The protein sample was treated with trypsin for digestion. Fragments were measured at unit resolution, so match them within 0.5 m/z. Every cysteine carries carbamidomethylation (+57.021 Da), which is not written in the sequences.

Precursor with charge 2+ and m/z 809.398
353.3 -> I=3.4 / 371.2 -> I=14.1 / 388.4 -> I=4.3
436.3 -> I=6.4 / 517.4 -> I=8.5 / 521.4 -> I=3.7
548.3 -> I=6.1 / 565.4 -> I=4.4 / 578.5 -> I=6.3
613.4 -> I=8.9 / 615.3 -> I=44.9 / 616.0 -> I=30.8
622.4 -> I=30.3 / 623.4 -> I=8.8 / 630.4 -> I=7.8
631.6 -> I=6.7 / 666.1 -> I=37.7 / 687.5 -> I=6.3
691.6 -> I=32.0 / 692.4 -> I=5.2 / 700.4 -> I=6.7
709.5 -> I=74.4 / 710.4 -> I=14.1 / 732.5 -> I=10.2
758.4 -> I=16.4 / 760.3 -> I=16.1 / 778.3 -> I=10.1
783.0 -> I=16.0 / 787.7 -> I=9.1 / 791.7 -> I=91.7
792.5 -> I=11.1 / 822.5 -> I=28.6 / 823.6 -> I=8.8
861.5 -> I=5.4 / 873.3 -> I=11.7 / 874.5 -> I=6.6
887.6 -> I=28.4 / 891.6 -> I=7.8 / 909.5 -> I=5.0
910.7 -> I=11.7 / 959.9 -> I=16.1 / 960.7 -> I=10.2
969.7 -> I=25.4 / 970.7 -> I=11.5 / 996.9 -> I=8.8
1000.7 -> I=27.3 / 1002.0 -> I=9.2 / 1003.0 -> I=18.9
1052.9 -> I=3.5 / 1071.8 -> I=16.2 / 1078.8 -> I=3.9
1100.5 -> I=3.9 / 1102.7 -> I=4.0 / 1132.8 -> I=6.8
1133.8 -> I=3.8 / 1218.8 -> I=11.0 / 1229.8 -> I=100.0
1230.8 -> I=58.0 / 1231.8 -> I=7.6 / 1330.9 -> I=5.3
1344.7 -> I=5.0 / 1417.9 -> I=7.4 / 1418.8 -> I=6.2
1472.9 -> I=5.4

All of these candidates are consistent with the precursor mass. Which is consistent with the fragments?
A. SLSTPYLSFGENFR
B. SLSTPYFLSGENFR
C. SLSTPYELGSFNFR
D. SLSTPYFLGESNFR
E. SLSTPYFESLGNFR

B = SLSTPYFLSGENFR. Counting the matched b and y ions gives 12 for A, 14 for B, 11 for C, 11 for D and 10 for E.

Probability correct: 99%
Explained peaks: b4-H2O (371.2); y3 (436.3); y4-NH3 (548.3); y4 (565.4); y10++ (615.3); y5 (622.4); y5 isotope (623.4); y11++ (666.1); y12-H2O++ (700.4); y6 (709.5); y6 isotope (710.4); y7 (822.5); y7 isotope (823.6); b8-H2O (891.6); b8 (909.5); y8 (969.7); y8 isotope (970.7); y9 (1132.8); y9 isotope (1133.8); y10 (1229.8); y10 isotope (1230.8); y11 (1330.9); y12 (1417.9); y12 isotope (1418.8)